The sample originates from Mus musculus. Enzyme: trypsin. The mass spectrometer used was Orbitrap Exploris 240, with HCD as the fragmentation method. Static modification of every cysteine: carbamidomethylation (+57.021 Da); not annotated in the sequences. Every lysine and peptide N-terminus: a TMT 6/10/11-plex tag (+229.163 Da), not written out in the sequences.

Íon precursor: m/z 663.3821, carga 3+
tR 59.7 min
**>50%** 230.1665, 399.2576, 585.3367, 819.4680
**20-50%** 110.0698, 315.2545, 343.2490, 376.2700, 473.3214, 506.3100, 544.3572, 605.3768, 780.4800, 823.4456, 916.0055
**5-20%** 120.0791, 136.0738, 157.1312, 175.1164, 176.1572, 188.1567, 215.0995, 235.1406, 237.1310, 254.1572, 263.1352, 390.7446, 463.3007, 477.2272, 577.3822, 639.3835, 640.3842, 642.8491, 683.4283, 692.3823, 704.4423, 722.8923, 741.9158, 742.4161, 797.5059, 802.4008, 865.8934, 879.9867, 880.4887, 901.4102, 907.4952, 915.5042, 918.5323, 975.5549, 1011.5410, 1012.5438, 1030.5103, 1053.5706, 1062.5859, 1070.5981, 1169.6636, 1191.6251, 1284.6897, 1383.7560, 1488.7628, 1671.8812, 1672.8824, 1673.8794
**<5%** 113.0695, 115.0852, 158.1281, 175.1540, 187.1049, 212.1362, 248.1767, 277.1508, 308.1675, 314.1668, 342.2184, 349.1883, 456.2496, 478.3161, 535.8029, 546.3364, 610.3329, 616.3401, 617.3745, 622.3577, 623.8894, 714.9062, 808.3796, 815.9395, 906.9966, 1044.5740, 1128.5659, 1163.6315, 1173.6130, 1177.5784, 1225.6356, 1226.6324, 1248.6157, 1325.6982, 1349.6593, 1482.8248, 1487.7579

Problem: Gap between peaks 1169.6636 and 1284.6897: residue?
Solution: The gap comes to 115.0261. The residue that fits is aspartate (D), residue mass 115.0269.

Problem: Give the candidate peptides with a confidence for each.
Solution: IYVVDVGSEPRAPK
Estimated confidence: 99%
Next best: n/a

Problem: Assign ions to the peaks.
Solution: 136.0738: imm(Y), 187.1049: int(VD-CO), 215.0995: int(VD), 230.1665: cleaved tag, 235.1406: int(YV-CO), 254.1572: int(PR), 263.1352: int(YV), 314.1668: int(VVD), 315.2545: a_1, 342.2184: y_4-NH3^2, 343.2490: b_1, 376.2700: y_1, 390.7446: y_5-NH3^2, 399.2576: y_5^2, 473.3214: y_2, 477.2272: int(YVVD), 478.3161: a_2, 506.3100: b_2, 535.8029: y_8^2, 544.3572: y_3, 577.3822: a_3, 585.3367: y_9^2, 605.3768: b_3, 642.8491: y_10^2, 683.4283: y_4-NH3, 692.3823: y_11^2, 704.4423: b_4, 722.8923: b_11^2, 741.9158: y_12^2, 742.4161: y_12^2 M+1, 780.4800: y_5-NH3, 797.5059: y_5, 819.4680: b_5, 823.4456: y_13^2, 918.5323: b_6, 975.5549: b_7, 1044.5740: b_8-H2O, 1053.5706: y_8-NH3, 1062.5859: b_8, 1070.5981: y_8, 1163.6315: a_9, 1169.6636: y_9, 1173.6130: b_9-H2O, 1191.6251: b_9, 1284.6897: y_10, 1383.7560: y_11, 1482.8248: y_12

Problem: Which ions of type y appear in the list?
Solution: y1, y2, y3, y5, y8, y9, y10, y11, y12 and y13.

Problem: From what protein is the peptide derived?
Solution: Selenium-binding protein 2 (Selenbp2, Q63836), residues 104 to 117; it is shared, with other genes numbering 1.

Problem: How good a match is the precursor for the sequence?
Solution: Since the calculated m/z is 663.3909, the error works out to -13.2 ppm.